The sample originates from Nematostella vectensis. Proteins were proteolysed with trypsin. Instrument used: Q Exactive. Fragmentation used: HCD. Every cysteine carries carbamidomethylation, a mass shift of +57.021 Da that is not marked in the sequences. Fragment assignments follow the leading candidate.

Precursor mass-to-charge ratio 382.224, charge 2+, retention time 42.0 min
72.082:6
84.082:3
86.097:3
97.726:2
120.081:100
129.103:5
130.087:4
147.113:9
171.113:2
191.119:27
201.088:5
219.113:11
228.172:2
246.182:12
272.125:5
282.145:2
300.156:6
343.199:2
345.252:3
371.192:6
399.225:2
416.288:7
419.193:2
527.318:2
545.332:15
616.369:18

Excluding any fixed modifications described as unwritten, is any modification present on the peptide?
The answer is no.

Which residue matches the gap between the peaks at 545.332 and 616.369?
A residue mass of 71.037, that of alanine (A), matches the observed gap of 71.037.

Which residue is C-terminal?
That is lysine (K).

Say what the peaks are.
147.113 [y1 +K] | 246.182 [y2 +V] | 416.288 [y4 +GI] | 545.332 [y5 +E] | 616.369 [y6 +A] | 219.113 [b2 +FA] | 129.103 [y1-H2O] | 130.087 [y1-NH3] | 228.172 [y2-H2O] | 527.318 [y5-H2O] | 191.119 [a2] | 171.113 [internal GI] | 201.088 [internal AE] | 282.145 [internal EGI-H2O] | 300.156 [internal EGI] | 371.192 [internal AEGI] | 399.225 [internal EGIV] | 72.082 [imm V] | 84.082 [imm K-NH3] | 86.097 [imm L/I] | 120.081 [imm F]

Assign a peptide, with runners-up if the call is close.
{"FAEGIVK": 0.98}

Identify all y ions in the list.
y1, y2, y4, y5 and y6.